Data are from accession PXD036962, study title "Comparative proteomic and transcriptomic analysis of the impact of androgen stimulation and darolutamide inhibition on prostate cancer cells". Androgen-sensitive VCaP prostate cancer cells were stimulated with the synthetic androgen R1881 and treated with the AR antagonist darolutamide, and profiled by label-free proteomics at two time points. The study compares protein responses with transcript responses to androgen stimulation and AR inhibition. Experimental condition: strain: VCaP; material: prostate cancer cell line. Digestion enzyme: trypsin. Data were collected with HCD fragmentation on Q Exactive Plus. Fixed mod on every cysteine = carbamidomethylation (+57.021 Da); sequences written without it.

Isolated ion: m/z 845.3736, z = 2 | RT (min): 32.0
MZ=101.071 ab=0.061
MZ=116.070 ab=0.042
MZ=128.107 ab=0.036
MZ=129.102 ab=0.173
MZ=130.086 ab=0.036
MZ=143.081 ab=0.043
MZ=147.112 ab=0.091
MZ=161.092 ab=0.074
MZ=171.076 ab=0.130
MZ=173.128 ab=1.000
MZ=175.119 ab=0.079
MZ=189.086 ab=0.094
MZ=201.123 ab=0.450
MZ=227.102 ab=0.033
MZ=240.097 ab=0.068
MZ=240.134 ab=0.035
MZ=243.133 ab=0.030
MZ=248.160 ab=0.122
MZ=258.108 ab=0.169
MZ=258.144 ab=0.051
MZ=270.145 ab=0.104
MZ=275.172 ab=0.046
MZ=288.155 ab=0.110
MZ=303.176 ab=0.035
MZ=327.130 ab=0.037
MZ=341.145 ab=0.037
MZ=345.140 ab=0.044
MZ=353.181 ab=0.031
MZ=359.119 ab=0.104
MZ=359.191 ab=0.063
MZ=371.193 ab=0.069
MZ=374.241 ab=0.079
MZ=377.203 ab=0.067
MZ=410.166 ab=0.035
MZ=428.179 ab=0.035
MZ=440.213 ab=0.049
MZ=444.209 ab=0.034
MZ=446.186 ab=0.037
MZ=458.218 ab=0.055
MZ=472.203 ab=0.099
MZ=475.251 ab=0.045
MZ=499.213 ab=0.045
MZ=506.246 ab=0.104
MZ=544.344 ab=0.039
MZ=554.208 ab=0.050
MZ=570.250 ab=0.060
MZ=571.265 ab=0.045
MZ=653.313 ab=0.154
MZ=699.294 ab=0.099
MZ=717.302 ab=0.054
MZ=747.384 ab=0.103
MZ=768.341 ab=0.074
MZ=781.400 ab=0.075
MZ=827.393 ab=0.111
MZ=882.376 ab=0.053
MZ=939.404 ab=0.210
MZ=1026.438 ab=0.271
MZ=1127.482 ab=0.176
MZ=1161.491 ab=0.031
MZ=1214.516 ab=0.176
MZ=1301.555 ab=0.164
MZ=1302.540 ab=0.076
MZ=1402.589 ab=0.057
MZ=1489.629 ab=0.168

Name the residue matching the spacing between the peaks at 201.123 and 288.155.
Gap of 87.032 observed, consistent with residue mass 87.032 for serine (S).

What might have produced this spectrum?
{"TVSTSSTSGNDFEETK": "confident"}

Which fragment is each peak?
129.102 [y1-18] | 130.086 [y1-17] | 147.112 [y1] | 161.092 [int(ST-28)] | 171.076 [int(ST-18)] | 173.128 [a2] | 189.086 [int(ST)] | 201.123 [b2] | 248.160 [y2] | 270.145 [b3-18] | 288.155 [b3] | 359.191 [y3-18] | 371.193 [b4-18] | 377.203 [y3] | 506.246 [y4] | 653.313 [y5] | 768.341 [y6] | 882.376 [y7] | 939.404 [y8] | 1026.438 [y9] | 1127.482 [y10] | 1214.516 [y11] | 1301.555 [y12] | 1402.589 [y13] | 1489.629 [y14]

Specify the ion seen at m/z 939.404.
Ion y8 is the peak at m/z 939.404: the last 8 residues (GNDFEETK), charge 1+.

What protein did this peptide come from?
Protein Shroom3 (SHROOM3, Q8TF72), residues 814 to 829.